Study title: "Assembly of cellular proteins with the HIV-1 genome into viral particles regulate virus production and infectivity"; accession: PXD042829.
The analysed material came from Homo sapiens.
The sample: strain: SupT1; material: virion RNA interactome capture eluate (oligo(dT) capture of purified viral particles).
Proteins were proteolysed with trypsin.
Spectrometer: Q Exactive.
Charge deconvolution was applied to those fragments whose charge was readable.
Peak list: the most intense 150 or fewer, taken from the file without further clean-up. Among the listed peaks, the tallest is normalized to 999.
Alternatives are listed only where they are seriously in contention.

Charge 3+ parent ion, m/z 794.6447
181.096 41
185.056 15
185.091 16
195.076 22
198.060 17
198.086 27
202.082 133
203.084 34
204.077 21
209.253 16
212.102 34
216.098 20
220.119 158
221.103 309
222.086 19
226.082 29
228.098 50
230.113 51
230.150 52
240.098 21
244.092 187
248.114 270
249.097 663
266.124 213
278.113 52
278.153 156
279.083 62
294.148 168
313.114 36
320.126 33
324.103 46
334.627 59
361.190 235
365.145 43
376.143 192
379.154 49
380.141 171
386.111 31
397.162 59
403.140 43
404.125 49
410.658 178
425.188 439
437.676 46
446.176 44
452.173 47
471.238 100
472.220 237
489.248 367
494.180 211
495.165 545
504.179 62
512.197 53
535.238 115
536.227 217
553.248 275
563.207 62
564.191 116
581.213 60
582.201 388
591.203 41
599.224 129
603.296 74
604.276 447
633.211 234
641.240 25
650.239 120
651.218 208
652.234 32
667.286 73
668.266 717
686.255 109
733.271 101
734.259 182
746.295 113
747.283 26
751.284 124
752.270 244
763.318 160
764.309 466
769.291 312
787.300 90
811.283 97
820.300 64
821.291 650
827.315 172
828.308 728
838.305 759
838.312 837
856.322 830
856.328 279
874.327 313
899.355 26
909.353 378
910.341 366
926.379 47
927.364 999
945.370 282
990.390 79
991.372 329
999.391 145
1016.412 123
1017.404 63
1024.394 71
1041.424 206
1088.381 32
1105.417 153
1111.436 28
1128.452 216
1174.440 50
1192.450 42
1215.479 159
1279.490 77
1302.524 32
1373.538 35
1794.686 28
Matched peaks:
y2	294.15
y3	425.19
y4	553.25
y5	668.27
y6	828.31
y7	991.37
y8	1105.42
y9	1192.45
y10	1279.49
b2	266.12
b3	397.16
b4	512.20
b5	599.22
b6	686.26
b7	787.30
b8	874.33
b8^2	437.68
b9	945.37
b10	1016.41
y2-CH4SO	230.15
y3-CH4SO	361.19
y4-CH4SO	489.25
y4-H2O	535.24
y4-NH3	536.23
y5-CH4SO	604.28
y6-CH4SO	764.31
y6-NH3	811.28
y8-NH3	1088.38
y9-CH4SO	1128.45
y9-H2O	1174.44
y10-CH4SO	1215.48
y13-NH3^2	746.30
b2-H2O	248.11
b2-NH3	249.10
b3-H2O	379.15
b3-NH3	380.14
b4-H2O	494.18
b4-NH3	495.17
b5-H2O	581.21
b5-NH3	582.20
b6-H2O^2	334.63
b7-H2O	769.29
b8-H2O	856.33
b9-H2O	927.36
b10-NH3	999.39
b14-H2O	1373.54
int SN	202.08
int SAA-H2O	212.10
int N(+0.98)Q-CO	216.10
int SAA	230.11
int N(+0.98)Q	244.09
int NY	278.11
int MM(+15.99)	279.08
int YC(+57.02)	324.10
int SNY	365.15
int C(+57.02)N(+0.98)Q	404.13
int SN+i	203.08
Call: QHMDSSTSAASSSNYC(+57.02)N(+0.98)QMM(+15.99)K (0.65); QHMDSSTSAASSSNYC(+57.02)N(+0.98)QM(+15.99)MK (0.30)
Protein: Ribonuclease pancreatic (RNASE1, P61823) | Residues: 37-57 | Taxon: Bos taurus